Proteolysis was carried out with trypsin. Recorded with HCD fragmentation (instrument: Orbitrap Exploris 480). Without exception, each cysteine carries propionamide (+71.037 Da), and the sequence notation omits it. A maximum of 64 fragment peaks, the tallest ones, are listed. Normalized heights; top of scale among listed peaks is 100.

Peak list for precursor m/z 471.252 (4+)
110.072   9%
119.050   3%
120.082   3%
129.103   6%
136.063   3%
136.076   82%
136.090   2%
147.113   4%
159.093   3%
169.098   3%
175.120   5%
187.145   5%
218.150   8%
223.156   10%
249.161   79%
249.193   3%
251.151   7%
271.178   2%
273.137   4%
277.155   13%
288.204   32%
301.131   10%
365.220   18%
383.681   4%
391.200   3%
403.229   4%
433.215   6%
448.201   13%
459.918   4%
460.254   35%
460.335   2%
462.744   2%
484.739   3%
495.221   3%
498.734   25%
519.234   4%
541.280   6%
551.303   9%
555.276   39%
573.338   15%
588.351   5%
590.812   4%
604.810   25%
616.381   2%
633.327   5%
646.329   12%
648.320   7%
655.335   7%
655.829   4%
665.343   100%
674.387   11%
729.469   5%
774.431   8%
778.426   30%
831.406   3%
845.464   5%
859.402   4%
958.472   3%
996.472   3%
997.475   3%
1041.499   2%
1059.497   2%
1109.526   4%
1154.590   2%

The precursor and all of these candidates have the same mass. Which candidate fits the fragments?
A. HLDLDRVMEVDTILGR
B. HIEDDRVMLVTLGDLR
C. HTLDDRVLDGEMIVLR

Candidate B, HIEDDRVMLVTLGDLR. Matched ions (b and y): 6 for A, 14 for B and 2 for C.

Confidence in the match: very likely, 90%
Annotated peaks: 110.072 (imm. H), 136.090 (y2-NH3++), 175.120 (y1), 223.156 (a2), 251.151 (b2), 271.178 (y2-NH3), 288.204 (y2), 383.681 (b6++), 403.229 (y3), 433.215 (b7++), 460.254 (y4), 495.221 (b4), 498.734 (b8++), 555.276 (b9++), 573.338 (y5), 604.810 (b10++), 646.329 (b11-H2O++), 655.335 (b11++), 674.387 (y6)